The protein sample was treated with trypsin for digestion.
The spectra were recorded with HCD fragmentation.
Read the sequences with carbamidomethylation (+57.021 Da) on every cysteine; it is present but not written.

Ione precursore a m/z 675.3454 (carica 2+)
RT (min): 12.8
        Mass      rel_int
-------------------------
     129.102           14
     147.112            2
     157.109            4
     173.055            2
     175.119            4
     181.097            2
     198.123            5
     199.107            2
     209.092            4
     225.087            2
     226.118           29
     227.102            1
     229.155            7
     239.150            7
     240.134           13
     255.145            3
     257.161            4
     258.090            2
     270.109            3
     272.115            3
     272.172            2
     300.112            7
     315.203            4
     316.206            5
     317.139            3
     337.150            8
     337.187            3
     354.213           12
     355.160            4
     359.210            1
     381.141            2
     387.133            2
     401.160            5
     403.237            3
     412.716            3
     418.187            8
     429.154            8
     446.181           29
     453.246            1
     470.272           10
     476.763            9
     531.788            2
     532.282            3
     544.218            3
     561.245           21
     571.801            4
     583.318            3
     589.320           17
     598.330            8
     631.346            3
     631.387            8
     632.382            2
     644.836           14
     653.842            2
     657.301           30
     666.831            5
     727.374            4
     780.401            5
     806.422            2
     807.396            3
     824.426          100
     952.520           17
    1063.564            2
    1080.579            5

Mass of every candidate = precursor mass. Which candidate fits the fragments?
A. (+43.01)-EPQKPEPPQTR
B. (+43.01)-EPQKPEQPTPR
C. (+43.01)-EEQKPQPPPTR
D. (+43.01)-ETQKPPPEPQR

Option B.

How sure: 99%
Annotated peaks: 175.119 y(1) | 272.172 y(2) | 470.272 y(4) | 598.330 y(5) | 727.374 y(6) | 824.426 y(7) | 412.716 y(7)++ | 952.520 y(8) | 476.763 y(8)++ | 1080.579 y(9) | 589.320 y(10)++ | 173.055 b(1) | 270.109 b(2) | 157.109 y(1)-H2O | 255.145 y(2)-NH3 | 453.246 y(4)-NH3 | 806.422 y(7)-H2O | 807.396 y(7)-NH3 | 531.788 y(9)-H2O++ | 532.282 y(9)-NH3++ | 381.141 b(3)-NH3 | 666.831 precursor-NH3++ | 181.097 internal PT-H2O | 198.123 internal PQ-CO | 199.107 internal PT | 209.092 internal PE-H2O | 226.118 internal PQ | 227.102 internal PE | 257.161 internal QK | 337.150 internal PEQ-H2O | 354.213 internal PQK | 355.160 internal PEQ